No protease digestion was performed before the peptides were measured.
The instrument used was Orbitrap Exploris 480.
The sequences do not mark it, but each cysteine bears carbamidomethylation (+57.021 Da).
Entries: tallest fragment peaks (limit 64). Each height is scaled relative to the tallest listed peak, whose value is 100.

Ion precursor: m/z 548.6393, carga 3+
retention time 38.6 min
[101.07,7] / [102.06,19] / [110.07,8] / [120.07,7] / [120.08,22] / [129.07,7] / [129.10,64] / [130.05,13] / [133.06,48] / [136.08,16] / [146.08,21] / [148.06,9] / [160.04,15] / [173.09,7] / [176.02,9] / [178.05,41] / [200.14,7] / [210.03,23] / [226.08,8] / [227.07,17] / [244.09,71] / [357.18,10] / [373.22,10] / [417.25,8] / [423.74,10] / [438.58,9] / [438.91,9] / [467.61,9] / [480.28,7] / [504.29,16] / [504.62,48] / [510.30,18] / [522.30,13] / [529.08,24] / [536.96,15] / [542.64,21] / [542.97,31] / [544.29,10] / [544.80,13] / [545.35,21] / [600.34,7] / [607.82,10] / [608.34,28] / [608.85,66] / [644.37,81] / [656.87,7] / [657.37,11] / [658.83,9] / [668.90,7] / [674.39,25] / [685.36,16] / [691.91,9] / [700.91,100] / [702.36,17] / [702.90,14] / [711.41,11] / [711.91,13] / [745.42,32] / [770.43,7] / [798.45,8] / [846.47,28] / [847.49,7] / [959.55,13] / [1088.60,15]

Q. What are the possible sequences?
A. DQLAKELTAEKRLE
Estimated probability: 99%
Next best: none in contention

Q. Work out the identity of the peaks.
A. 101.07 (immonium Q), 102.06 (immonium E), 130.05 (y1-18), 148.06 (y1), 173.09 (int(TA)), 200.14 (int(AK)), 226.08 (b2-18), 227.07 (b2-17), 244.09 (b2), 357.18 (b3), 373.22 (y6(2+)), 417.25 (y3), 423.74 (y7(2+)), 467.61 (y12(3+)), 480.28 (y8(2+)), 510.30 (y13(3+)), 542.64 (precursor-18(3+)), 542.97 (precursor-17(3+)), 544.80 (y9(2+)), 545.35 (y4), 600.34 (y10-17(2+)), 608.85 (y10(2+)), 644.37 (y11(2+)), 657.37 (y5-17), 674.39 (y5), 685.36 (b6), 691.91 (y12-18(2+)), 700.91 (y12(2+)), 745.42 (y6), 798.45 (b7), 846.47 (y7), 959.55 (y8), 1088.60 (y9)